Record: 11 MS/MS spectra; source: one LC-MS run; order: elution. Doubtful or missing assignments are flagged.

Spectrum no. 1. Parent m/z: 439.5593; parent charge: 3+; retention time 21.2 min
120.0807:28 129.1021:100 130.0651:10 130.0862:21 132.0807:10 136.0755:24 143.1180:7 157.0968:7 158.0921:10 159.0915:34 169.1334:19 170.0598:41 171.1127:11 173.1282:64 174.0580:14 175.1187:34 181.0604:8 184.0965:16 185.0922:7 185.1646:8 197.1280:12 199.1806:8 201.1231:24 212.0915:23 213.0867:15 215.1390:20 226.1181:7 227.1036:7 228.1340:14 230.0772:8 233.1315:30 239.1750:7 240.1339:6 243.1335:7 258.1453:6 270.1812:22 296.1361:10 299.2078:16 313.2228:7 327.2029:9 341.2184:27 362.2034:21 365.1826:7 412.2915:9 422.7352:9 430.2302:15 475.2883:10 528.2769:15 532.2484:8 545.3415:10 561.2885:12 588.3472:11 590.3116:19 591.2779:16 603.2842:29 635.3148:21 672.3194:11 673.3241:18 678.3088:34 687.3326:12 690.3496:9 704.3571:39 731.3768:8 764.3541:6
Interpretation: M[+15.9949]LPDLKADNQR
Posterior probability: 90%
Measured neutral mass: 1315.656 Da
Residues the ladder does not order: M1-D4, D8-Q10
Ions assigned: 158.0921 [y1-NH3], 175.1187 [y1], 197.1280 [b2-CH4SO], 233.1315 [a2], 422.7352 [y7 2+], 532.2484 [y4], 603.2842 [y5], 731.3768 [y6]

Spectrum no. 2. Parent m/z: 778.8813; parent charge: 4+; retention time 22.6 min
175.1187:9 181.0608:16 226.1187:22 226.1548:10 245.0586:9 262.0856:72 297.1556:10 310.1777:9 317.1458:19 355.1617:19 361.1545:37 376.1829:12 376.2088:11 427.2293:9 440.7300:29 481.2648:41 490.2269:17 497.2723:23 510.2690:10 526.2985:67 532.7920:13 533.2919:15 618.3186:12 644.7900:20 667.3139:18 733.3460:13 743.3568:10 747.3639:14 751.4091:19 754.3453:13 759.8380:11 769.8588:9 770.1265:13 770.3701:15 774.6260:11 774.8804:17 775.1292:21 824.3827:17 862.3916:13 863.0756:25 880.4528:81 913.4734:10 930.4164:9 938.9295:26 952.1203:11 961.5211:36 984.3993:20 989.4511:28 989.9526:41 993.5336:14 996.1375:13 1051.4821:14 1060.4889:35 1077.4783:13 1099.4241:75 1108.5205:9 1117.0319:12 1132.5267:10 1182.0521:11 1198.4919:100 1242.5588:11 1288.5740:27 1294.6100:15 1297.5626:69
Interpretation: KPNSVPQELAATTEKTEPNSQEDKNDGGK
Posterior probability: 99%
Measured neutral mass: 3111.496 Da
Residues the ladder does not order: K1-P2, N3-S4, P6-Q7, T13-K15, T16-E17, P18-N19, S20-Q21, D26-K29
Ions assigned: 226.1187 [int(PQ)], 226.1548 [b2], 355.1617 [int(PQE)], 376.1829 [y4], 376.2088 [b7 2+], 427.2293 [b4], 440.7300 [b8 2+], 490.2269 [y5], 497.2723 [b9 2+], 526.2985 [b5], 532.7920 [b10 2+], 533.2919 [b10 2+ M+1], 618.3186 [y6], 644.7900 [y12 2+], 733.3460 [y7], 751.4091 [b7], 759.8380 [y14 2+], 774.6260 [precursor-NH3 4+], 774.8804 [precursor-NH3 4+ M+1], 775.1292 [precursor-NH3 4+ M+2], 862.3916 [y8], 863.0756 [y24 3+], 880.4528 [b8], 930.4164 [y17-NH3 2+], 938.9295 [y17 2+], 989.4511 [y18 2+], 989.9526 [y18 2+ M+1], 993.5336 [b9], 1051.4821 [y20-H2O 2+], 1060.4889 [y20 2+], 1077.4783 [y10], 1108.5205 [y21-NH3 2+], 1117.0319 [y21 2+], 1288.5740 [y12]

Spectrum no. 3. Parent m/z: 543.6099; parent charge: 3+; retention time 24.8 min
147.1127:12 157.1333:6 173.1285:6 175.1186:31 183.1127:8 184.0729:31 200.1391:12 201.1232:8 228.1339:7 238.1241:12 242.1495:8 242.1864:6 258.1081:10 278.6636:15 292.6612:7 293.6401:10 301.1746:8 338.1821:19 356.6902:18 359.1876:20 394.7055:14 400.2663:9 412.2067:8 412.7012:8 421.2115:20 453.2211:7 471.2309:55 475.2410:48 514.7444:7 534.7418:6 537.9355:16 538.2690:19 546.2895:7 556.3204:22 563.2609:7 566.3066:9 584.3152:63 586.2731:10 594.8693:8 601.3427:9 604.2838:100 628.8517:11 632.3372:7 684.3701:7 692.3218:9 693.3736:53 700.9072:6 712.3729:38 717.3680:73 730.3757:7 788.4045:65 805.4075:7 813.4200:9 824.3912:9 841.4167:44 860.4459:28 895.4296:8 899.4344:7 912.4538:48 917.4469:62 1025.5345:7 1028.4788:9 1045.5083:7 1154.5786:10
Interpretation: ERGQLQEAIEHYR
Posterior probability: 99%
Measured neutral mass: 1627.808 Da
Residues the ladder does not order: E1-Q4
Ions assigned: 175.1186 [y1], 238.1241 [y3 2+], 242.1495 [int(QL)], 258.1081 [int(QE)], 292.6612 [b5 2+], 293.6401 [y4-H2O 2+], 338.1821 [y2], 356.6902 [b6 2+], 359.1876 [y5 2+], 394.7055 [y6 2+], 412.2067 [b7-H2O 2+], 412.7012 [b7-NH3 2+], 421.2115 [b7 2+], 453.2211 [b4-H2O], 471.2309 [b4], 475.2410 [y3], 514.7444 [y8-NH3 2+], 537.9355 [precursor-NH3 3+], 538.2690 [precursor-NH3 3+ M+1], 556.3204 [a5], 566.3066 [b5-H2O], 584.3152 [b5], 586.2731 [y4-H2O], 604.2838 [y4], 712.3729 [b6], 717.3680 [y5], 788.4045 [y6], 813.4200 [a7], 824.3912 [b7-NH3], 841.4167 [b7], 895.4296 [b8-NH3], 899.4344 [y7-H2O], 912.4538 [b8], 917.4469 [y7], 1025.5345 [b9], 1028.4788 [y8-NH3], 1045.5083 [y8], 1154.5786 [b10]

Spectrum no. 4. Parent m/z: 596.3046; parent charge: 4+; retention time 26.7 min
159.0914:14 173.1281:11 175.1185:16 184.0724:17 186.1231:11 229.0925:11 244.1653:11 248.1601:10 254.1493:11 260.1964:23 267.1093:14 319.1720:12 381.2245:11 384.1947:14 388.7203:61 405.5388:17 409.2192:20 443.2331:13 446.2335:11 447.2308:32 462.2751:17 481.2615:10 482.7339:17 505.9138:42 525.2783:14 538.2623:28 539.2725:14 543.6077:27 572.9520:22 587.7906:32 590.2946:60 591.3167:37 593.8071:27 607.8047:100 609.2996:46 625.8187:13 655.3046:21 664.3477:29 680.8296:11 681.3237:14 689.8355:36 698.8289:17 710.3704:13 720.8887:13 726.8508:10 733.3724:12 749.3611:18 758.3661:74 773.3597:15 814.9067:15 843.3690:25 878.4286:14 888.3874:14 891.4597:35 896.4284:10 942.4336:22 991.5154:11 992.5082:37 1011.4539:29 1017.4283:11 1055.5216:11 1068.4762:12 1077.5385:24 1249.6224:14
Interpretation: AADRIHQDGIHILVNM[+15.9949]NGYTK
Posterior probability: 90%
Measured neutral mass: 2381.189 Da
Residues the ladder does not order: A1-H6, Q7-G9, N15-Y19, T20-K21
Ions assigned: 248.1601 [y2], 405.5388 [b11 3+], 443.2331 [b12 3+], 482.7339 [b9 2+], 539.2725 [b10 2+], 607.8047 [b11 2+], 664.3477 [b6], 720.8887 [b13 2+], 843.3690 [y7], 942.4336 [y8], 991.5154 [y9-CH4SO], 1055.5216 [y9], 1077.5385 [b10]

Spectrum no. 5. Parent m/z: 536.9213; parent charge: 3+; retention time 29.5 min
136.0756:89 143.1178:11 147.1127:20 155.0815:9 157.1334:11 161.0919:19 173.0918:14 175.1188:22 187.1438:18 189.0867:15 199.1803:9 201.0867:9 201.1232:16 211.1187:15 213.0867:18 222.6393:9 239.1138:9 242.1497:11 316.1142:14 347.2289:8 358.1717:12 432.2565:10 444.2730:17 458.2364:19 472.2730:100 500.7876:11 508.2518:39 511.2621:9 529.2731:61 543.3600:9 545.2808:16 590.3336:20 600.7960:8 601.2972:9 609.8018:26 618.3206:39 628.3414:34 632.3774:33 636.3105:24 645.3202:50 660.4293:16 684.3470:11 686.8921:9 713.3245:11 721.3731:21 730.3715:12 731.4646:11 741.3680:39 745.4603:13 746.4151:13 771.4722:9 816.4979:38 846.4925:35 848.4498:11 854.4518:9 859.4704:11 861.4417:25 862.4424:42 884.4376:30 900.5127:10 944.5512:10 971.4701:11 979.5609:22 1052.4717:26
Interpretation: NSGVNYLILDDDDR
Posterior probability: 60%
Measured neutral mass: 1607.742 Da
Ions assigned: 136.0756 [imm. Y], 175.1188 [y1], 358.1717 [b4], 861.4417 [b8]
Likely also present: KVIQYLAYVASSHK/3 at m/z 536.30, with 147.1127 [y1], 458.2364 [y4], 529.2731 [y5], 628.3414 [y6], 632.3774 [b5], 745.4603 [b6], 816.4979 [b7], 862.4424 [y8], 979.5609 [b8]

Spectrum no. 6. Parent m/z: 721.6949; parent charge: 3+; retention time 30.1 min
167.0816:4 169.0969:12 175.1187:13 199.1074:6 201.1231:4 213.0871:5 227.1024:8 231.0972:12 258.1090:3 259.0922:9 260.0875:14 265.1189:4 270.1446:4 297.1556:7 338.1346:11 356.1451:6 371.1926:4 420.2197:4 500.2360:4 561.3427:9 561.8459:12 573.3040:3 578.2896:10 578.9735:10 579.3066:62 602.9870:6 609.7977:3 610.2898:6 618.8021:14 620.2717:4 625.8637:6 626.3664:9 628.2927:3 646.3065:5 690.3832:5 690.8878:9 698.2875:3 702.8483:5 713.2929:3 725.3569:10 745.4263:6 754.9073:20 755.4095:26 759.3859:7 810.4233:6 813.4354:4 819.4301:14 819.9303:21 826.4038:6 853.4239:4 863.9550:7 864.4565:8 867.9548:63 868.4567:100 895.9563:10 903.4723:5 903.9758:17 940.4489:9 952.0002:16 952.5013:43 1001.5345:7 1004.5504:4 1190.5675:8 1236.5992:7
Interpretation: SSITEQIPAPAQNTFSASSAR
Posterior probability: 90%
Measured neutral mass: 2162.063 Da
Residues the ladder does not order: S1-Q6, P8-A9, P10-Q12, S16-A17, S18-A20
Ions assigned: 175.1187 [y1], 270.1446 [b3-H2O], 371.1926 [b4-H2O], 420.2197 [y4], 500.2360 [b5-H2O], 578.2896 [y6], 609.7977 [y12-H2O 2+], 610.2898 [y12-NH3 2+], 618.8021 [y12 2+], 628.2927 [b6-H2O], 646.3065 [b6], 702.8483 [y14 2+], 725.3569 [y7], 759.3859 [b7], 826.4038 [y8], 940.4489 [y9], 1236.5992 [y12]

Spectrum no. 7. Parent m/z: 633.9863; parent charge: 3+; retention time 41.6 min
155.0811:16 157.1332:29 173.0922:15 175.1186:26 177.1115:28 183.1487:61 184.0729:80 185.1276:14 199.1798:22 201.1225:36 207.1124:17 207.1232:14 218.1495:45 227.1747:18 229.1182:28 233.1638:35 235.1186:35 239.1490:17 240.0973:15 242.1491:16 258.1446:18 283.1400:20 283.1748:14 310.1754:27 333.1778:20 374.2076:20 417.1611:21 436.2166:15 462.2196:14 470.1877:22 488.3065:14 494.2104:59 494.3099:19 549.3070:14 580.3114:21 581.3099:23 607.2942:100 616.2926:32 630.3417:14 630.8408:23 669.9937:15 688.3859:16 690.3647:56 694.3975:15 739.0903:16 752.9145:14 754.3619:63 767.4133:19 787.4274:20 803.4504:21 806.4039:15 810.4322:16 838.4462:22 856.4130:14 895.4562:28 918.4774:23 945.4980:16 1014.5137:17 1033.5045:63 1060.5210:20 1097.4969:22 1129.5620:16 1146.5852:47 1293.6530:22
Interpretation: HQNNIFIDDISDIVEK
Posterior probability: 99%
Measured neutral mass: 1898.937 Da
Residues the ladder does not order: H1-N4, S11-D12, I13-K16
Ions assigned: 258.1446 [y2-H2O], 488.3065 [y4], 494.2104 [b4], 607.2942 [b5], 690.3647 [y6], 754.3619 [b6], 803.4504 [y7], 918.4774 [y8], 1033.5045 [y9], 1097.4969 [b9], 1129.5620 [y10-NH3], 1146.5852 [y10], 1293.6530 [y11]

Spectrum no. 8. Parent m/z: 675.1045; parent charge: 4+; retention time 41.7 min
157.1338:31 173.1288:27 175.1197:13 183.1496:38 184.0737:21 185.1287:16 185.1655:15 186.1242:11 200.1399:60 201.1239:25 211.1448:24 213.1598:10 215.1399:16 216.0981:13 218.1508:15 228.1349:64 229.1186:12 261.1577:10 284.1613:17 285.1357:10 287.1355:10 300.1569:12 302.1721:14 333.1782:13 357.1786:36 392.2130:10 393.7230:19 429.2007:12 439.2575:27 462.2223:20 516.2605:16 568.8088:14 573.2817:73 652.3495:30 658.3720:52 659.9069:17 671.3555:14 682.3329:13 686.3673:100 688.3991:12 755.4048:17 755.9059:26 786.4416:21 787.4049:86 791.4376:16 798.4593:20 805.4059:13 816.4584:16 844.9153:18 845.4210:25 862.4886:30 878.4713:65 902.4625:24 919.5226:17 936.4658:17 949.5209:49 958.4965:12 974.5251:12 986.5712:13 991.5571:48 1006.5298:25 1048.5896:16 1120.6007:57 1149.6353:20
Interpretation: RFPDGIPLLDPIDDM[+15.9949]GIQDQGLKK
Posterior probability: 90%
Measured neutral mass: 2696.389 Da
Residues the ladder does not order: R1-D4, P11-I12, D13-M15, G16-I17, D19-K24
Ions assigned: 357.1786 [int(IQD)], 392.2130 [b7 2+], 439.2575 [int(PLLD)], 516.2605 [b4], 573.2817 [b5], 658.3720 [a6], 671.3555 [y18 3+], 682.3329 [y12 2+], 686.3673 [b6], 688.3991 [y6], 755.4048 [y14-CH4SO 2+], 755.9059 [y14-CH4SO 2+ M+1], 787.4049 [y14 2+], 798.4593 [y7-H2O], 816.4584 [y7], 844.9153 [y15 2+], 845.4210 [y15 2+ M+1], 974.5251 [y18-CH4SO 2+], 986.5712 [y9], 1006.5298 [y18 2+]

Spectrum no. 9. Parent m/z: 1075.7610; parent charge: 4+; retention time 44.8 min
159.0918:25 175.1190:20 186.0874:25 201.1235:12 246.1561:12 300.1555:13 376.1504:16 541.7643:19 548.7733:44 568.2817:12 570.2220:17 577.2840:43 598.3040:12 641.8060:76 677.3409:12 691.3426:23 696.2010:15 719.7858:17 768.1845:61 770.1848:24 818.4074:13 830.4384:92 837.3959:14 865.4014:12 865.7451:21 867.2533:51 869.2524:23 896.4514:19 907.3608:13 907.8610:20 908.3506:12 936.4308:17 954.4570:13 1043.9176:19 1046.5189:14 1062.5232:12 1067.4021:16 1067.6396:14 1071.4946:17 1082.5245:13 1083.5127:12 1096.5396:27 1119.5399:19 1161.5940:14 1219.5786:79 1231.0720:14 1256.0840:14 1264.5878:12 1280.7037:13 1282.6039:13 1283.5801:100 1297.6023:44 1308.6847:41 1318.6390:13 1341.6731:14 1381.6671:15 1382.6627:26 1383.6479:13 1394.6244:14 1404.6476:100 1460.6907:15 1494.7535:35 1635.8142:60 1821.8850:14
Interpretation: ADPGRQESLQAEVIPDPMEGEQTWPTEEELSEAKDFLK
Posterior probability: 90%
Measured neutral mass: 4299.015 Da
Residues the ladder does not order: A1-L9, P15-D16, P17-T23, P25-K38
Ions assigned: 159.0918 [imm. W], 300.1555 [int(AEV)], 541.7643 [b10 2+], 568.2817 [b11-H2O 2+], 570.2220 [int(PDPME)], 577.2840 [b11 2+], 641.8060 [b12 2+], 691.3426 [b13 2+], 818.4074 [y14 2+], 865.4014 [y22 3+], 954.4570 [b9], 1071.4946 [precursor-NH3 4+], 1082.5245 [b10], 1231.0720 [b23-H2O 2+], 1264.5878 [b12-H2O], 1282.6039 [b12], 1297.6023 [y22 2+], 1381.6671 [b13], 1394.6244 [y24-H2O 2+], 1494.7535 [b14], 1635.8142 [y14], 1821.8850 [y15]

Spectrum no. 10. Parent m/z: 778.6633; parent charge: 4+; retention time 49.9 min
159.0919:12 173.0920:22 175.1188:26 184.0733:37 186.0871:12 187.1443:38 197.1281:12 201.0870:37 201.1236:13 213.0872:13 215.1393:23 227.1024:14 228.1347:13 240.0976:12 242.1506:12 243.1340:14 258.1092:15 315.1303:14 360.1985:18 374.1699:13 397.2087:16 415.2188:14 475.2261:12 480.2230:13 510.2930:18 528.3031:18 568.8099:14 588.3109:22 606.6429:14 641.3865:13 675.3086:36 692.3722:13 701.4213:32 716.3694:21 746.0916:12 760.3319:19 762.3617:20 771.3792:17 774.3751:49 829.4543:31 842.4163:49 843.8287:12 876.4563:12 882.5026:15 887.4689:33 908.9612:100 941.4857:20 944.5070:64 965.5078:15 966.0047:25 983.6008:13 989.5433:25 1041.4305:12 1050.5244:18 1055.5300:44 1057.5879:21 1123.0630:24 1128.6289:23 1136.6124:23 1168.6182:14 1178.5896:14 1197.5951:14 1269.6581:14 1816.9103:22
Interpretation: AEITLLVQGQELPEFWEALGGEPSEIKK
Posterior probability: 90%
Measured neutral mass: 3110.624 Da
Residues the ladder does not order: A1-E2, I3-T4, V7-E11, P13-E17, G20-E22, P23-K28
Ions assigned: 159.0919 [imm. W], 173.0920 [a2], 201.0870 [b2], 228.1347 [int(LGG)], 242.1506 [int(ALG)], 315.1303 [int(GQE)], 374.1699 [int(PEF)], 397.2087 [b4-H2O], 415.2188 [b4], 510.2930 [b5-H2O], 528.3031 [b5], 641.3865 [b6], 701.4213 [y6], 760.3319 [int(PEFWEA)], 908.9612 [y16 2+], 944.5070 [y9], 965.5078 [y17 2+], 966.0047 [y17 2+ M+1], 1057.5879 [y10], 1128.6289 [y11], 1816.9103 [y16]

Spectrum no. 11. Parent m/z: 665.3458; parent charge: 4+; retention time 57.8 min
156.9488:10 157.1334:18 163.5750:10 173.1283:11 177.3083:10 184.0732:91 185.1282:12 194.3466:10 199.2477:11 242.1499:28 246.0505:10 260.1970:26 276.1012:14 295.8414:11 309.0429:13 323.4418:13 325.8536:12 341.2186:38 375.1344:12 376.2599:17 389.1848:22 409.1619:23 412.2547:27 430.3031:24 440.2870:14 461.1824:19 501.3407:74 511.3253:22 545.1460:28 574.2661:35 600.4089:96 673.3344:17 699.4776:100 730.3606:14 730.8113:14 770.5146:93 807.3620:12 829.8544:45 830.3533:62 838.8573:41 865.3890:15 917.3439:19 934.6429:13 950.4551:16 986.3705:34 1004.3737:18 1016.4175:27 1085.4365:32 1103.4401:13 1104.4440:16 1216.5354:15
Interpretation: NAM[+15.9949]QIVGFMDHEAESVLAVVAAVLK
Posterior probability: 99%
Measured neutral mass: 2657.354 Da
Residues the ladder does not order: N1-Q4, F8-S15, V16-L17, A22-V23, L24-K25
Ions assigned: 157.1334 [int(LA-CO)], 185.1282 [int(LA)], 242.1499 [int(QI)], 260.1970 [y2], 276.1012 [int(M[+15.9949]Q)], 341.2186 [int(QIV)], 389.1848 [int(M[+15.9949]QI)], 430.3031 [y4], 461.1824 [b4], 501.3407 [y5], 574.2661 [b5], 600.4089 [y6], 673.3344 [b6], 699.4776 [y7], 730.3606 [b7], 770.5146 [y8], 829.8544 [b15-H2O 2+], 830.3533 [b15-H2O 2+ M+1], 838.8573 [b15 2+]

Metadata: The sample originates from Homo sapiens. The study examines how ferroptosis-induced reactive oxygen species oxidise and activate O-GlcNAc transferase (OGT), which O-GlcNAcylates FOXK2 to drive SLC7A11 transcription and ferroptosis resistance in hepatocellular carcinoma. Immunoprecipitated FOXK2 and gel-purified OGT were digested and analysed by LC-MS/MS to map O-GlcNAcylation and oxidation sites. The sample: material: gel band of OGT protein; extract: SDS-PAGE in-gel trypsin digest. Peptides were produced with trypsin as the protease. Run on Orbitrap Fusion Lumos, fragmented with HCD.